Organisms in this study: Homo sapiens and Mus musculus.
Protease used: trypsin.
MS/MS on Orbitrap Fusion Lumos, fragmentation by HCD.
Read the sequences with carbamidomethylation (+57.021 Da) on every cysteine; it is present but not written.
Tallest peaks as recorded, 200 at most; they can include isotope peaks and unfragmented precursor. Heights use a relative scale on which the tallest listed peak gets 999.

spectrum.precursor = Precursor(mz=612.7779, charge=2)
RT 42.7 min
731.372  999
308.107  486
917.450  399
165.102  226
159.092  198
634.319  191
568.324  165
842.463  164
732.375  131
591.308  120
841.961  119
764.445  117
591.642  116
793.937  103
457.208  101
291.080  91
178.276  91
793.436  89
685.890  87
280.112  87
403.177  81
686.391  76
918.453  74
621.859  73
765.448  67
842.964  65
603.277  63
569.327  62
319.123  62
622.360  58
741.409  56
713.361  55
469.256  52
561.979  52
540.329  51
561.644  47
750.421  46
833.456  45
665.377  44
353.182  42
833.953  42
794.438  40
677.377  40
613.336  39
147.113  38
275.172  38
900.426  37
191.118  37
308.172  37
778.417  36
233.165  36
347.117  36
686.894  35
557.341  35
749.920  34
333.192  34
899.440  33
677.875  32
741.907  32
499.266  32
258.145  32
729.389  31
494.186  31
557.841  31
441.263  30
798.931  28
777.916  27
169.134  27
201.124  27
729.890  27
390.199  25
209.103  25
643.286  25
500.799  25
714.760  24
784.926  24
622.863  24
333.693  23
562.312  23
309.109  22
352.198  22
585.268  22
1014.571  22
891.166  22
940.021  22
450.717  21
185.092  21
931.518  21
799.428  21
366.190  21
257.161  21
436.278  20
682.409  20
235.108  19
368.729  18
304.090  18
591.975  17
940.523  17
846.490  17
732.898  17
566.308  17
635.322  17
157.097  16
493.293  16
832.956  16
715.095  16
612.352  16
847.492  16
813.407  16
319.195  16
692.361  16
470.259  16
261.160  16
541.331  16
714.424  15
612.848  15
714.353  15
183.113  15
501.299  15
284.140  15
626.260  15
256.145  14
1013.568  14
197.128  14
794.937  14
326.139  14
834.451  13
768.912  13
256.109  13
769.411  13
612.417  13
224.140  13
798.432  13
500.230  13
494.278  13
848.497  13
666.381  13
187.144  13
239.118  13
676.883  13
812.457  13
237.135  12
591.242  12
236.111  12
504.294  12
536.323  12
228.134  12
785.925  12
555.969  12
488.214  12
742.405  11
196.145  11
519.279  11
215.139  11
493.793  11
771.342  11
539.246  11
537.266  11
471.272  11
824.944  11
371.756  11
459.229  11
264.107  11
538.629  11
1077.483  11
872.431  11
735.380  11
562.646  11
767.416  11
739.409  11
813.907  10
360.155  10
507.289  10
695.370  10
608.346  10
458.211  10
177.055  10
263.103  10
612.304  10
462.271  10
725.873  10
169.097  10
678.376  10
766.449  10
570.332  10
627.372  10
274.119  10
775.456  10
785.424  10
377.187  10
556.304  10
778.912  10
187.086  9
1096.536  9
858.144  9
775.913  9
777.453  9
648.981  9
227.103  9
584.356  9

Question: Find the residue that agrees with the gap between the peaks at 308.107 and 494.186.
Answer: That is a gap of 186.079, so it matches tryptophan (W) (residue mass 186.079).

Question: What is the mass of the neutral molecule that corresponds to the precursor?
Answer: Take the m/z, subtract 1.00728, multiply what remains by 2, and you get 1223.541 Da.

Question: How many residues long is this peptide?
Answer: Peptide length = 9 residues.

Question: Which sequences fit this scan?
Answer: FCWPPFDQK
ID confidence: 99%

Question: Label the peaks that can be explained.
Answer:
147.113,y1
159.092,immonium W
235.108,int FD-CO
256.145,int WP-CO
257.161,y2-H2O
258.145,y2-NH3
263.103,int FD
275.172,y2
280.112,a2
284.140,int WP
308.107,b2
309.109,b2 isotope
319.123,int CW-CO
347.117,int CW
360.155,int PFD
366.190,y6²⁺
390.199,y3
450.717,y7-NH3²⁺
457.208,int PPFD
458.211,int PPFD isotope
459.229,y7²⁺
488.214,int PFDQ
494.186,b3
537.266,y4
539.246,y8²⁺
585.268,int PPFDQ
591.242,b4
634.319,y5
635.322,y5 isotope
713.361,y6-H2O
714.353,y6-NH3
731.372,y6
732.375,y6 isotope
899.440,y7-H2O
900.426,y7-NH3
917.450,y7
918.453,y7 isotope
1077.483,y8

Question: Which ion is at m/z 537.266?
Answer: m/z 537.266 is identified as y4, representing the last 4 residues (FDQK), charge 1+.